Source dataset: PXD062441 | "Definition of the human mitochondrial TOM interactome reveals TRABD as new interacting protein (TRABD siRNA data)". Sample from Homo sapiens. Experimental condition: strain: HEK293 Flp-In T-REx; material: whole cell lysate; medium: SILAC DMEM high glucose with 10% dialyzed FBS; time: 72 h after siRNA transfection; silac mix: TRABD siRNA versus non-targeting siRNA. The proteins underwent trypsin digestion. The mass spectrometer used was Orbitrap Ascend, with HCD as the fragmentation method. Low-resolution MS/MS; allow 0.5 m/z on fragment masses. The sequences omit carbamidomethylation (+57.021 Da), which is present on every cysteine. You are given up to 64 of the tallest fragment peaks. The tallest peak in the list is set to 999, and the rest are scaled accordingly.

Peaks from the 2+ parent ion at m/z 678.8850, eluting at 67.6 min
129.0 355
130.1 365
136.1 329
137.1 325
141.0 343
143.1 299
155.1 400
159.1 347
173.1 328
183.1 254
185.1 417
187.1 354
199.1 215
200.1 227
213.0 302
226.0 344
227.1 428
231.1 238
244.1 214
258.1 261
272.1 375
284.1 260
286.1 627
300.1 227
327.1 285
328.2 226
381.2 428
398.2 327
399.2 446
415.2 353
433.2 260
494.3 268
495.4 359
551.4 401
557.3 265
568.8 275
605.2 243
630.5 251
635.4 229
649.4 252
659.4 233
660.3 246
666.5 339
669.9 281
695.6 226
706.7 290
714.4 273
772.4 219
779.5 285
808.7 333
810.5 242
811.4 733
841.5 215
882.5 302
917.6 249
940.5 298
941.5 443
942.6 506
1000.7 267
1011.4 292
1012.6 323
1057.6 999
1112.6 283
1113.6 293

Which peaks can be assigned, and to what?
{"y1+": 155.1, "y3+": 381.2, "y4+": 494.3, "y5+": 551.4, "y6+": 666.5, "y7+": 779.5, "y8+": 942.6, "y9+": 1057.6, "b2+": 300.1, "b3+": 415.2, "y6-NH3+": 649.4, "a2+": 272.1, "prec-H2O++": 669.9, "immonium Y": 136.1, "immonium W": 159.1}

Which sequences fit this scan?
LWDYIDGILIK(+8.01)
How sure: high